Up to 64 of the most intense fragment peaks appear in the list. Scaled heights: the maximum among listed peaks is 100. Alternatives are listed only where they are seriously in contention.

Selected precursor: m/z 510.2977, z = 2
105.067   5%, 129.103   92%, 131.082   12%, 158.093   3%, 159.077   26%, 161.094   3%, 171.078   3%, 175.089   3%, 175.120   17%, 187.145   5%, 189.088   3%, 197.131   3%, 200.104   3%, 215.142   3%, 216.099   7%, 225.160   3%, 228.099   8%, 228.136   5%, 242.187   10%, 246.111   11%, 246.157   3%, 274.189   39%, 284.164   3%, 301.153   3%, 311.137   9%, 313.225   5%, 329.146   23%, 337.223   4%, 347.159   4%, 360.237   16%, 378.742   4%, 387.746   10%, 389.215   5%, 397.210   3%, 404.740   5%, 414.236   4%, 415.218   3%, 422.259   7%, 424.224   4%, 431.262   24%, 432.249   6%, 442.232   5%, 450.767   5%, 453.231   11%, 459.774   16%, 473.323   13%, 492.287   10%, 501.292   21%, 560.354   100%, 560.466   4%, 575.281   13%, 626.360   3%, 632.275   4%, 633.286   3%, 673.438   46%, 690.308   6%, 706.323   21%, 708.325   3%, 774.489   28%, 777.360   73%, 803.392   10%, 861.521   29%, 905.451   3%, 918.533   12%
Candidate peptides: {"TGSTISLGKR": "99%"}
PTMs: none
Elemental formula: C42H78N14O15
Mass error: +3.7 ppm
Bond coverage: 8 of 9
Order not fixed by the main ion series: G8-K9
What each peak is:
105.067   5% (n/a), 129.103   92% (n/a), 131.082   12% (a2), 158.093   3% (y1-NH3), 159.077   26% (b2), 161.094   3% (ST-CO internal), 171.078   3% (ST-H2O internal), 175.089   3% (n/a), 175.120   17% (y1), 187.145   5% (n/a), 189.088   3% (ST internal), 197.131   3% (n/a), 200.104   3% (n/a), 215.142   3% (n/a), 216.099   7% (n/a), 225.160   3% (n/a), 228.099   8% (b3-H2O), 228.136   5% (n/a), 242.187   10% (n/a), 246.111   11% (b3), 246.157   3% (n/a), 274.189   39% (n/a), 284.164   3% (n/a), 301.153   3% (n/a), 311.137   9% (n/a), 313.225   5% (n/a), 329.146   23% (b4-H2O), 337.223   4% (y6^2), 347.159   4% (b4), 360.237   16% (y3), 378.742   4% (y7-H2O^2), 387.746   10% (y7^2), 389.215   5% (n/a), 397.210   3% (n/a), 404.740   5% (n/a), 414.236   4% (b9-H2O^2), 415.218   3% (n/a), 422.259   7% (y8-H2O^2), 424.224   4% (n/a), 431.262   24% (y8^2), 432.249   6% (n/a), 442.232   5% (b5-H2O), 450.767   5% (y9-H2O^2), 453.231   11% (n/a), 459.774   16% (y9^2), 473.323   13% (y4), 492.287   10% (n/a), 501.292   21% (precursor-H2O^2), 560.354   100% (y5), 560.466   4% (n/a), 575.281   13% (n/a), 626.360   3% (n/a), 632.275   4% (n/a), 633.286   3% (n/a), 673.438   46% (y6), 690.308   6% (n/a), 706.323   21% (n/a), 708.325   3% (n/a), 774.489   28% (y7), 777.360   73% (n/a), 803.392   10% (n/a), 861.521   29% (y8), 905.451   3% (n/a), 918.533   12% (y9)

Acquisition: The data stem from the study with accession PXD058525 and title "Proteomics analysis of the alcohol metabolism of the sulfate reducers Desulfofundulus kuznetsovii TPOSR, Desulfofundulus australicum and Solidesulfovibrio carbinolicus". Experimental condition: material: cells; genotype: wild type; treatment: electron donor: methanol; dose: 20 mM; medium: sulfate basal medium with cobalt and vitamin B12; time: mid-exponential phase. The peptides result from digestion with trypsin. The fragmentation method was HCD, and the measurements were made on Orbitrap Exploris 480.